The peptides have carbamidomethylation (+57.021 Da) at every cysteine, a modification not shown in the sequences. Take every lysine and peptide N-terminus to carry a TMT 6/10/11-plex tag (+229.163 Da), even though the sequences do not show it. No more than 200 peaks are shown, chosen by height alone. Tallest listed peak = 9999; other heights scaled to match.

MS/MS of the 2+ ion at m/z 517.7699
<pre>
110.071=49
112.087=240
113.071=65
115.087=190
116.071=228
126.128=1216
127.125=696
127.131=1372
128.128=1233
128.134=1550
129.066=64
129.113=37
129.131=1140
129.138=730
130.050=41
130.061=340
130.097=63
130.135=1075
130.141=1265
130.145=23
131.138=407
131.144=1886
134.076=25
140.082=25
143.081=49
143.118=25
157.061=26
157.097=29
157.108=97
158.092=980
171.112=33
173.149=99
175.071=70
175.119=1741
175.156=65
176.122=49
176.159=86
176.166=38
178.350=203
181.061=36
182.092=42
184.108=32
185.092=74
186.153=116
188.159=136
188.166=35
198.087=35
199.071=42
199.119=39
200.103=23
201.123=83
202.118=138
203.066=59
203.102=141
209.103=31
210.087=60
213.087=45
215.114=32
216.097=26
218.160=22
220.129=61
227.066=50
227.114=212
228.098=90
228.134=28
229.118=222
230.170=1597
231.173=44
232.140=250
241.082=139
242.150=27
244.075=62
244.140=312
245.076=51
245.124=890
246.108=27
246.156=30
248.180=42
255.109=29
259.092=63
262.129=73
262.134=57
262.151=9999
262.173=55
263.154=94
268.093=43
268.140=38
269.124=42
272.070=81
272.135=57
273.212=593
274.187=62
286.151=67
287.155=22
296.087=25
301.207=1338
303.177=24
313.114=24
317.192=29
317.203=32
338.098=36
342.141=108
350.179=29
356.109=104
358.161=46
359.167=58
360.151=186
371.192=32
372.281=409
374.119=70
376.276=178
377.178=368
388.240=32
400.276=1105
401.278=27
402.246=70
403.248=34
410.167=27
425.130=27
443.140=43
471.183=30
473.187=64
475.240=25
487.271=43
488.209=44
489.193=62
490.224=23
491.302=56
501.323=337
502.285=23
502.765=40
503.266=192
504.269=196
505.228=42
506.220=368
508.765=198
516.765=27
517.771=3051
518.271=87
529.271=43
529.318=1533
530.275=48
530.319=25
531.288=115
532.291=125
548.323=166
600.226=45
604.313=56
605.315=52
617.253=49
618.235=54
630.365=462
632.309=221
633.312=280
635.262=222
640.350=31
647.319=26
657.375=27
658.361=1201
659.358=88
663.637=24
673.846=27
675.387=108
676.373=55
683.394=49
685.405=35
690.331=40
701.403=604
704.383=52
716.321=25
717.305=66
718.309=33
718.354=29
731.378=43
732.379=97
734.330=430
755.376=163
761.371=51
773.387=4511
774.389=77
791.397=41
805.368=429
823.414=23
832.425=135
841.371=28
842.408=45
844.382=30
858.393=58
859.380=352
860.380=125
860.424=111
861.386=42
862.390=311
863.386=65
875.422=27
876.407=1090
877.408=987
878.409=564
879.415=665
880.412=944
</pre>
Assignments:
- y1, 175.119
- y2, 262.151
- y3, 377.178
- y4, 506.220
- y5, 635.262
- y6, 734.330
- b1, 301.207
- b2, 400.276
- b3, 529.318
- b4, 658.361
- b5, 773.387
- b6, 860.424
- y1-H2O, 157.108
- y1-NH3, 158.092
- y2-H2O, 244.140
- y2-NH3, 245.124
- y3-H2O, 359.167
- y3-NH3, 360.151
- y4-H2O, 488.209
- y4-NH3, 489.193
- y5-H2O, 617.253
- y5-NH3, 618.235
- y6-H2O, 716.321
- y6-NH3, 717.305
- b4-H2O, 640.350
- b5-H2O, 755.376
- b6-H2O, 842.408
- a1, 273.212
- a2, 372.281
- a3, 501.323
- a4, 630.365
- a6, 832.425
- p-H2O(2+), 508.765
- p(2+), 517.771
- DS-CO internal, 175.071
- VE-CO internal, 201.123
- DS internal, 203.066
- ED-H2O internal, 227.066
- VE internal, 229.118
- EE-H2O internal, 241.082
- ED internal, 245.076
- EE internal, 259.092
- EED-H2O internal, 356.109
- VEE internal, 358.161
- EED internal, 374.119
- VEED internal, 473.187
- imm R-NH3, 112.087
- imm R, 129.113
- whole tag, 230.170
- tag reporter, 126.128
- tag reporter, 127.125
- tag reporter, 127.131
- tag reporter, 128.128
- tag reporter, 128.134
- tag reporter, 129.131
- tag reporter, 129.138
- tag reporter, 130.135
- tag reporter, 130.141
- tag reporter, 130.145
- tag reporter, 131.138
- tag reporter, 131.144
- y1 M+1, 176.122
- whole tag M+1, 231.173
- y2 M+1, 263.154
- b2 M+1, 401.278
- p(2+) M+1, 518.271
- b3 M+1, 530.319
- b4 M+1, 659.358
- y6-NH3 M+1, 718.309
- b5 M+1, 774.389
Interpretation: AVEEDSR
Probability correct: 0.99
Mods: only the fixed ones
Chemical formula: C39[13C]4H72N11[15N]O17
Mass error: +0.9 ppm
Residues the ladder does not order: none

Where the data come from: The study's record names Homo sapiens and Mus musculus. Sample conditions: material: patient-derived xenograft tumor; clinical group: ER-positive breast cancer; fraction: 04. The proteins were cleaved with trypsin. Peptides were fragmented with HCD and the spectra were recorded on LTQ Orbitrap.